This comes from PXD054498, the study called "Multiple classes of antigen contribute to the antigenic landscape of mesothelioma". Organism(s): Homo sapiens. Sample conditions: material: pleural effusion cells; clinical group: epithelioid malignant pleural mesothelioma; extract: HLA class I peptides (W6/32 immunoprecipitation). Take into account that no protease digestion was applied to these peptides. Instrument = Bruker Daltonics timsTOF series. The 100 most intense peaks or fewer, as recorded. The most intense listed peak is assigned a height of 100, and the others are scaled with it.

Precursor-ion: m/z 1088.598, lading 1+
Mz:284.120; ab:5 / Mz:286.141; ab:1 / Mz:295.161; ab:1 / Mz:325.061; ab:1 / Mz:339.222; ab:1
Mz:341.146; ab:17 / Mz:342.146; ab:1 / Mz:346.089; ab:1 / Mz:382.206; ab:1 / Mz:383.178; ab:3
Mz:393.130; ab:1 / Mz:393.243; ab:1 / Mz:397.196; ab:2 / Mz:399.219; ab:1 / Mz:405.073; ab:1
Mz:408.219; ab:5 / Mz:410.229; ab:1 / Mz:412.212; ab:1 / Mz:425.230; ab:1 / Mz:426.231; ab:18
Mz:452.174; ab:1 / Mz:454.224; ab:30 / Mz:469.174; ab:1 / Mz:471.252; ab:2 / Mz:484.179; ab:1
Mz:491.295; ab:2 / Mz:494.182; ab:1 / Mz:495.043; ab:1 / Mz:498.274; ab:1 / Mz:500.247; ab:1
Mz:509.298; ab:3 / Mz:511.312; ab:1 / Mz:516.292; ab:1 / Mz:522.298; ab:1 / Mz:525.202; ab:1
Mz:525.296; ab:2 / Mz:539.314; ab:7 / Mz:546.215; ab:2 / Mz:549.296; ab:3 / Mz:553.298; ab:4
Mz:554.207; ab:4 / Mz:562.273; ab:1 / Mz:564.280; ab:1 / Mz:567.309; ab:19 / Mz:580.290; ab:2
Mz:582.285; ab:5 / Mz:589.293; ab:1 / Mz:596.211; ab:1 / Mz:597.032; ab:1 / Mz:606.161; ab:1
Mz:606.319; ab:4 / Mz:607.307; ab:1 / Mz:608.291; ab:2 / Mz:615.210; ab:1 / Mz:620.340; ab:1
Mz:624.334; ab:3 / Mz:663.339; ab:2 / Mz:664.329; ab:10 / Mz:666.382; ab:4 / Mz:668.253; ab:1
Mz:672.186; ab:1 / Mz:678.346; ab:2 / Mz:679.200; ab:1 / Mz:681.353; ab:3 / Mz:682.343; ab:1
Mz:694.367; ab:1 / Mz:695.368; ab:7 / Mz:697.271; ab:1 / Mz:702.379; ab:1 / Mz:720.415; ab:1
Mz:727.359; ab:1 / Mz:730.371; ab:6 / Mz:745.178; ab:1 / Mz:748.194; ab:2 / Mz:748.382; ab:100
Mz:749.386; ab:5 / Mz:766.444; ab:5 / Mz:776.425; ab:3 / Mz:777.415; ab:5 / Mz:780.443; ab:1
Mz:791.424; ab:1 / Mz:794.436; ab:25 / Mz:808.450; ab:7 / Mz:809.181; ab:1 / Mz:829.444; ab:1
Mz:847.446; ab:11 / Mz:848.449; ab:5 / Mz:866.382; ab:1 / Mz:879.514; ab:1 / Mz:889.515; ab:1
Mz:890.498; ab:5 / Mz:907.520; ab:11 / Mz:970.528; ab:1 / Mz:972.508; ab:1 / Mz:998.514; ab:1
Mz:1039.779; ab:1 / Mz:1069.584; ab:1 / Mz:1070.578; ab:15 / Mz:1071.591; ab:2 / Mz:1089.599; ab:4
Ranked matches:
1) QLVPADGILY: 99%
Theoretical neutral mass: 1087.5914 Da; Intensity explained: 71%; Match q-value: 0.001; Organism: Homo sapiens; Order not shown by the fragments: Q1-L2, P4-A5
Assignments:
295.161: y2+
580.290: y5+
748.382: y7+
847.446: y8+
509.298: b5+
624.334: b6+
681.353: b7+
794.436: b8+
907.520: b9+
562.273: y5-H2O+
730.371: y7-H2O+
829.444: y8-H2O+
491.295: b5-H2O+
606.319: b6-H2O+
607.307: b6-NH3+
663.339: b7-H2O+
664.329: b7-NH3+
776.425: b8-H2O+
777.415: b8-NH3+
889.515: b9-H2O+
890.498: b9-NH3+
766.444: a8+
879.514: a9+
1070.578: p-H2O+
284.120: internal PAD
286.141: internal DGI
341.146: internal PADG
399.219: internal DGIL
454.224: internal PADGI
567.309: internal PADGIL
342.146: internal PADG iso1
749.386: y7+ iso1
848.449: y8+ iso1
1071.591: p-H2O+ iso1